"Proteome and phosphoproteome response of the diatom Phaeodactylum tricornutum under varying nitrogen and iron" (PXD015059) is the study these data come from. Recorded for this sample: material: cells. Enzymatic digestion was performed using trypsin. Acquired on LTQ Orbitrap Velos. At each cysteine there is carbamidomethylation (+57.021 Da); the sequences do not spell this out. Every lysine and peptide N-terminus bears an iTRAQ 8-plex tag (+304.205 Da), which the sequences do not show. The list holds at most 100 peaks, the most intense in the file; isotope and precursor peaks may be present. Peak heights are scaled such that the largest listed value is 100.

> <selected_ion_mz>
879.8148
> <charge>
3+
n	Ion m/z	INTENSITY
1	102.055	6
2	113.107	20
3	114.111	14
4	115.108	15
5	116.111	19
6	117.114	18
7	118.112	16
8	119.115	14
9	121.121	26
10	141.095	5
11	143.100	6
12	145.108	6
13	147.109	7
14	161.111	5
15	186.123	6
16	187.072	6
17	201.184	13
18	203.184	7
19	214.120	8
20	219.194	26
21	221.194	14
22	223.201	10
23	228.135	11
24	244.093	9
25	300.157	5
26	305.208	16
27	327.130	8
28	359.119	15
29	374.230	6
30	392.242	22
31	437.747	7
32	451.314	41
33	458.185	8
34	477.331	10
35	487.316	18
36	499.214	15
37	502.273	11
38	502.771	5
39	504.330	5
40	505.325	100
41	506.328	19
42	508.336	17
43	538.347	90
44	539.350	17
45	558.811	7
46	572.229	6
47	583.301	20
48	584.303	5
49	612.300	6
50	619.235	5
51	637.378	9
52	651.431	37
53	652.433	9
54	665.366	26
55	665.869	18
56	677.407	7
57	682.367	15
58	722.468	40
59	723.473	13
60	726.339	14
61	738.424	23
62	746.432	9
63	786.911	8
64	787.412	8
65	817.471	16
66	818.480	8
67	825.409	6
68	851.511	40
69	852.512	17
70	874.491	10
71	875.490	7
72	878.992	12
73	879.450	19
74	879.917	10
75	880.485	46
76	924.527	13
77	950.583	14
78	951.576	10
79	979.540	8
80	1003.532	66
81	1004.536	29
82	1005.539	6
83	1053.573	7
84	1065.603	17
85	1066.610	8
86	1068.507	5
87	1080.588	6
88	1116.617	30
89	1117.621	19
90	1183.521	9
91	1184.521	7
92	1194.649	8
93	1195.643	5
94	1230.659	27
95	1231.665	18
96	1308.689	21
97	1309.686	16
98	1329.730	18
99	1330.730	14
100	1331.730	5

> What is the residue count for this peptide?
Number of residues: 20.

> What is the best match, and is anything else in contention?
SIPGSAGEINVNEDVEAISK
Conf.: secure, 99%

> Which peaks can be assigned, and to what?
immonium E 102.055; reporter 113.107; reporter 114.111; reporter 115.108; reporter 116.111; reporter 117.114; reporter 118.112; reporter 119.115; reporter 121.121; int(NV-CO) 186.123; int(GE) 187.072; int(NV) 214.120; int(IN) 228.135; int(NE) 244.093; int(GEI) 300.157; int(NED) 359.119; b1 392.242; y1 451.314; int(VNED) 458.185; a2 477.331; b2-H2O 487.316; int(PGSAGE) 499.214; b2 505.325; b2 iso1 506.328; y2 538.347; y2 iso1 539.350; y3 651.431; y3 iso1 652.433; y4 722.468; y4 iso1 723.473; b5 746.432; b6 817.471; b6 iso1 818.480; y5 851.511; y5 iso1 852.512; b7 874.491; b7 iso1 875.490; y6 950.583; b8 1003.532; b8 iso1 1004.536; b8 iso2 1005.539; y7 1065.603; y7 iso1 1066.610; b9 1116.617; b9 iso1 1117.621; y8 1194.649; y8 iso1 1195.643; b10 1230.659; b10 iso1 1231.665; y9 1308.689; y9 iso1 1309.686; b11 1329.730; b11 iso1 1330.730; b11 iso2 1331.730

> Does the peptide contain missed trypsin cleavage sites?
No missed cleavages.

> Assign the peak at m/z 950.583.
At m/z 950.583 the ion is y6, which denotes the last 6 residues (VEAISK), charge 1+.